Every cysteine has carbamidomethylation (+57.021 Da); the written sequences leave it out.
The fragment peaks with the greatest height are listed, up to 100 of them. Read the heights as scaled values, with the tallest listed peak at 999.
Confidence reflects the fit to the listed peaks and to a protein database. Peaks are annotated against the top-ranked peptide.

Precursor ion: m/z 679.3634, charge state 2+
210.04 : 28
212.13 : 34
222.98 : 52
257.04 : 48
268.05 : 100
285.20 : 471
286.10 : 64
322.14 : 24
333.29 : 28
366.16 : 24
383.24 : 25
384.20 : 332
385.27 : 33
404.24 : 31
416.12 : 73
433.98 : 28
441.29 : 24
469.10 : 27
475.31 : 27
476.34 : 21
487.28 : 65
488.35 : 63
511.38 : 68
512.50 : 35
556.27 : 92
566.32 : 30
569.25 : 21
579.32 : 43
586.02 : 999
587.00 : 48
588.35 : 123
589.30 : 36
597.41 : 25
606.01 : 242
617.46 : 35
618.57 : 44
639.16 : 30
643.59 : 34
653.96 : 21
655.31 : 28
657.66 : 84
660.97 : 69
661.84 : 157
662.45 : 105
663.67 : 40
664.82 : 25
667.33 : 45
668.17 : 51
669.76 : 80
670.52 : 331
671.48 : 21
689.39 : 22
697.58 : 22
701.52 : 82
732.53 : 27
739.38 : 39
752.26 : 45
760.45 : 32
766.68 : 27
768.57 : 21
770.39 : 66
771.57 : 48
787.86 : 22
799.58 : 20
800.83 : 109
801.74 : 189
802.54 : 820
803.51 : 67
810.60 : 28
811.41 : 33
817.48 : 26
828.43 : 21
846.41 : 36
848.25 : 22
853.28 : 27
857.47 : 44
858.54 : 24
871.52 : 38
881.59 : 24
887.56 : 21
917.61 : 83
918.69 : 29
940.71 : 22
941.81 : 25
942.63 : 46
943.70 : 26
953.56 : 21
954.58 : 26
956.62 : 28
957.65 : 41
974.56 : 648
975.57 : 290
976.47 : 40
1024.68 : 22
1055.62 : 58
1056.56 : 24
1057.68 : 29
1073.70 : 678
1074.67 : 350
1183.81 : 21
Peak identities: y7 802.54, y10 1073.70, y9 974.56, b2 285.20, y10 13C 1074.67, b3 384.20, precursor-H2O 2+ 670.52, y9 13C 975.57, y11 2+ 606.01, y5 588.35, b5 556.27, y8 917.61, y6 701.52, y7 13C 803.51, b7 770.39, y4 487.28, b9 942.63, b8 871.52, y5 13C 589.30, b3 13C 385.27, y8 13C 918.69, y9-H2O 956.62, b9 13C 943.70, b3-H2O 366.16, b4 441.29, b11 1183.81
Possible sequences:
#1 FHVGDTITALQR, probability 99%
Modified residues: none; Molecular formula: C60H96N18O18; Monoisotopic mass: 1356.7150 Da; Precursor mass error: -2.0 ppm; Explained intensity: 55%; Cleavages seen: 10 of 11; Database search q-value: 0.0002; Protein match: Splicing factor 3B subunit 3 (CHLRE_08g372800v5, A0A2K3DHC5); Location: 1093-1104; Taxon: Chlamydomonas reinhardtii; Observed mass: 1356.712 Da

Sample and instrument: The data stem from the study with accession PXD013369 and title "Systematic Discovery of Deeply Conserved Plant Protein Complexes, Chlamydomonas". Species: Chlamydomonas reinhardtii. Recorded for this sample: run type: fraction series; strain: UTEX 2337 (cell wall-less); material: whole cells; extract: nuclear extract (CelLytic PN kit); method: size exclusion fractionation (BioSep-SEC-s4000), Orbitrap Fusion; fraction: 27. The peptides result from digestion with trypsin. Low-resolution MS/MS; allow 0.5 m/z on fragment masses.